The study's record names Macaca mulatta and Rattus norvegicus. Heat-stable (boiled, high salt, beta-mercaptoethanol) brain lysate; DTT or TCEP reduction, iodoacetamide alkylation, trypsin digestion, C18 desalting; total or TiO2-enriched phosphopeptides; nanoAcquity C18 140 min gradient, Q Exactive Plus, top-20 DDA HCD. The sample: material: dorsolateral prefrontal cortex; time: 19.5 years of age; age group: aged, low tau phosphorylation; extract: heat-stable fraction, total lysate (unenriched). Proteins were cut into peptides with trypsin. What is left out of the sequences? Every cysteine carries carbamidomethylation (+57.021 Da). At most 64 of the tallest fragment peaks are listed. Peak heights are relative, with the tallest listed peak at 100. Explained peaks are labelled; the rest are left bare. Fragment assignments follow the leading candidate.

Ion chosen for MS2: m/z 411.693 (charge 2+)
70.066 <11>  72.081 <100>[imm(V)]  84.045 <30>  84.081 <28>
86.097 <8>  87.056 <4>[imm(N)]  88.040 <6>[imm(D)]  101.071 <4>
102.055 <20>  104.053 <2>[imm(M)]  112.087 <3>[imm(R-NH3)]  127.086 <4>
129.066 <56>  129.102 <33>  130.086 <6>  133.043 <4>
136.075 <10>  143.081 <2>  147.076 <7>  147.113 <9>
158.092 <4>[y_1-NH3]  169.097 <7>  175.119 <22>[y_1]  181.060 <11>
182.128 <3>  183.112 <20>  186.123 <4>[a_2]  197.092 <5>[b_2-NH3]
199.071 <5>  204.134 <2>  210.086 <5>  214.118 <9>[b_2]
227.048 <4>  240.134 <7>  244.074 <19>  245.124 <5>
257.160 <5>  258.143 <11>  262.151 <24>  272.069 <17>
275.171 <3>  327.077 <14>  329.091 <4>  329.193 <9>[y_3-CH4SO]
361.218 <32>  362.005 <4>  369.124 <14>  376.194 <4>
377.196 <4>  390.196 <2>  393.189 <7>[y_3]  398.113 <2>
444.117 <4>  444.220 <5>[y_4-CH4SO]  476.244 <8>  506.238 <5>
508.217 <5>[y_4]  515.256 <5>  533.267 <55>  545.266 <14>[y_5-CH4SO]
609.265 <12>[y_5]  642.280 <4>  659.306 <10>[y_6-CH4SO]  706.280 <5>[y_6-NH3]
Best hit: VNTDAM[Oxidation]R - high, 98%
Mods: oxidation on M6 | Molecular formula: C31H55N11O13S | Intensity explained: 29% | Cleavages seen: 4 of 6 | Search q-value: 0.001 | Measured neutral mass: 821.371 Da